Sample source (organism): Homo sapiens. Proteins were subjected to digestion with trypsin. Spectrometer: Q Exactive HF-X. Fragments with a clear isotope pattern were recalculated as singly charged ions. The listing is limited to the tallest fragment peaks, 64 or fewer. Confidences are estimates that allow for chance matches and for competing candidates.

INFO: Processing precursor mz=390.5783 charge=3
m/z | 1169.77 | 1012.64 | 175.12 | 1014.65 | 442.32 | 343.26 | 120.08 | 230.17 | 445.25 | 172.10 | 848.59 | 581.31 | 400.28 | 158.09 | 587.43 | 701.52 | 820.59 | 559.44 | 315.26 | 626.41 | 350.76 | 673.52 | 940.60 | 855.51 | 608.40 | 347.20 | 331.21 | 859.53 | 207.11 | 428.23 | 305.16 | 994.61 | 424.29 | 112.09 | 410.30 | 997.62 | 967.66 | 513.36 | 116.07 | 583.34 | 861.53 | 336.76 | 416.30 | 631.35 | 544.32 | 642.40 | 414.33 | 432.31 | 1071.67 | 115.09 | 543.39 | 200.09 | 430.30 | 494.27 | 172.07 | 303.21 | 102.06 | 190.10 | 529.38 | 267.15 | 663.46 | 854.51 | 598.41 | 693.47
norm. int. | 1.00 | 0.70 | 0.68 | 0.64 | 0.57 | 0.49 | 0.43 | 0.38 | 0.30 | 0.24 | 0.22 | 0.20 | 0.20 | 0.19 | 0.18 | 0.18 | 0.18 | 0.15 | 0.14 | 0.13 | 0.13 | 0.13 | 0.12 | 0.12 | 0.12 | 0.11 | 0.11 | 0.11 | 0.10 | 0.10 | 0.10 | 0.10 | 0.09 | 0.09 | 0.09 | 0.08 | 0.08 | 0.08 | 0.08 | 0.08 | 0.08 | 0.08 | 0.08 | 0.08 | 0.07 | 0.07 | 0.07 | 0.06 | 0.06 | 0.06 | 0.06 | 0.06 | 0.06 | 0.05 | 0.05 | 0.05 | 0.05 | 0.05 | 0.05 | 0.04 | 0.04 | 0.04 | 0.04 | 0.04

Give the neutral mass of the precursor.
The calculation (m/z − 1.00728) × 3 returns 1168.713 Da.

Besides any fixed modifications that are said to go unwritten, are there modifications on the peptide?
Yes (a TMT 6/10/11-plex tag on the N-terminus).

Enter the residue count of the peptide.
The peptide is 9 residues long.

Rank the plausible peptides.
[TMT6plex]-LVPSVNGVR [99%]

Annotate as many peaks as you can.
112.09 → immonium R-NH3
158.09 → y(1)-NH3+
175.12 → y(1)+
230.17 → intact tag
315.26 → a(1)+
331.21 → y(3)+
343.26 → b(1)+
414.33 → a(2)+
428.23 → y(4)-NH3+
442.32 → b(2)+
445.25 → y(4)+
544.32 → y(5)+
598.41 → a(4)+
608.40 → b(4)-H2O+
626.41 → b(4)+
631.35 → y(6)+

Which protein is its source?
C-1-tetrahydrofolate synthase, cytoplasmic (MTHFD1, P11586), residues 479 to 487.

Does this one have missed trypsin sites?
Missed cleavages: none.

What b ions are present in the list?
b1, b2 and b4.